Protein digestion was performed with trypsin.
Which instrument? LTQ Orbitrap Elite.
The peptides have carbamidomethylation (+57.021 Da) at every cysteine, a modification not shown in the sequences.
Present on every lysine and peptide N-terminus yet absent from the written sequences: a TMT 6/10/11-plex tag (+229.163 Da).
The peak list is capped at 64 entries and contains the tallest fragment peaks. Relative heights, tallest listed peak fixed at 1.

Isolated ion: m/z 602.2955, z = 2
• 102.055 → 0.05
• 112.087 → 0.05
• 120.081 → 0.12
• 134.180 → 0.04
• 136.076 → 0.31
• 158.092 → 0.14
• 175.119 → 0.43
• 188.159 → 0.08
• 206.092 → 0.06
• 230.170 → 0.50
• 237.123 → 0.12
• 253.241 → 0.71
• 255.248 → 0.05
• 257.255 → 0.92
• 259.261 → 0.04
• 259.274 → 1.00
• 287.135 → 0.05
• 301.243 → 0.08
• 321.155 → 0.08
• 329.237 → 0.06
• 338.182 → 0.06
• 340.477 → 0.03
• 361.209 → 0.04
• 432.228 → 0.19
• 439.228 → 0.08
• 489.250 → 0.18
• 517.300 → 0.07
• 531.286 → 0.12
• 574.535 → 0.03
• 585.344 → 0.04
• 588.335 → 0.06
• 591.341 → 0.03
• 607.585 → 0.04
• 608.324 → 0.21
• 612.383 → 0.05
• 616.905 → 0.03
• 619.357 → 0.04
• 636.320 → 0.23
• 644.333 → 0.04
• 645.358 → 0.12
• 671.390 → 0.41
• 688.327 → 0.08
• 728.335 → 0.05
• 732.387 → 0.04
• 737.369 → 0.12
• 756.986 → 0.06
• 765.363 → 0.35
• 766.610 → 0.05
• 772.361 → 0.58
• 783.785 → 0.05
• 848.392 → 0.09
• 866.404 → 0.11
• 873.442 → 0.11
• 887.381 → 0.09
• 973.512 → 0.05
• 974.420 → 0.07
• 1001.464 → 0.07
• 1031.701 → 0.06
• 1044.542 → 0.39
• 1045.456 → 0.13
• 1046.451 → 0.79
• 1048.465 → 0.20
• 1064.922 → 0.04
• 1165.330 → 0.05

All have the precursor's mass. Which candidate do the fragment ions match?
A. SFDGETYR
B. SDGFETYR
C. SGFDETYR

Answer: B (SDGFETYR).

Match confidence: high, 99%
Fragment assignments:
  175.119 y1
  338.182 y2
  439.228 y3
  772.361 y6
  887.381 y7
  432.228 b2
  489.250 b3
  636.320 b4
  765.363 b5
  866.404 b6
  158.092 y1-NH3
  321.155 y2-NH3
  848.392 b6-H2O
  608.324 a4
  737.369 a5
  102.055 imm E
  112.087 imm R-NH3
  120.081 imm F
  136.076 imm Y
  230.170 whole tag